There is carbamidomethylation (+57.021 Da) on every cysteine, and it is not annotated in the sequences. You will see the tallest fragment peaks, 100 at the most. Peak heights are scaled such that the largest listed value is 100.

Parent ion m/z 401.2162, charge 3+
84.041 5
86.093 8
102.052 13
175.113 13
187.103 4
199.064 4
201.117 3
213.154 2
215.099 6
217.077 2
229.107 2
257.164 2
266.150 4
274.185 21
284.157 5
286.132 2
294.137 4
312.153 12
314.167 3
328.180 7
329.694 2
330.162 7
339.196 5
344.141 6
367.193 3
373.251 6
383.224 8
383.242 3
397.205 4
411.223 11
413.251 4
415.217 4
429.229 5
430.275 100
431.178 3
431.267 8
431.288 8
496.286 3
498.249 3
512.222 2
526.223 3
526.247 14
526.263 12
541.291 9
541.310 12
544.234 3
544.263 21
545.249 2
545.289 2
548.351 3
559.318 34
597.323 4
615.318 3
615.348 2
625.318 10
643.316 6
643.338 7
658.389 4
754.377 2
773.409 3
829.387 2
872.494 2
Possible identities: {"ESIVDVEGVVR": 0.99}
Modifications: none | Elemental formula: C51H88N14O19 | Precursor error: -6.9 ppm | Measured neutral mass: 1200.627 Da | Residues the ladder does not order: E1-S2, V10-R11
Fragment ions:
  430.275 y4
  559.318 y5
  274.185 y2
  544.263 b5
  526.247 b5-H2O
  541.310 y5-H2O
  312.153 b3-H2O
  411.223 b4-H2O
  625.318 b6-H2O
  86.093 immonium L/I
  330.162 b3
  643.338 b6
  373.251 y3
  344.141 int. DVE
  215.099 int. VD
  429.229 b4
  413.251 y4-NH3
  415.217 int. SIVD
  658.389 y6
  314.167 int. VDV
  773.409 y7
  257.164 y2-NH3
  217.077 b2
  829.387 b8
  329.694 y6²⁺
  872.494 y8

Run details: Species sampled: Homo sapiens. Recorded for this sample: strain: 201B7 induced pluripotent stem cell line (passage 32); material: cell lysate tryptic digest. Digest: trypsin. Instrument of acquisition: TripleTOF 5600.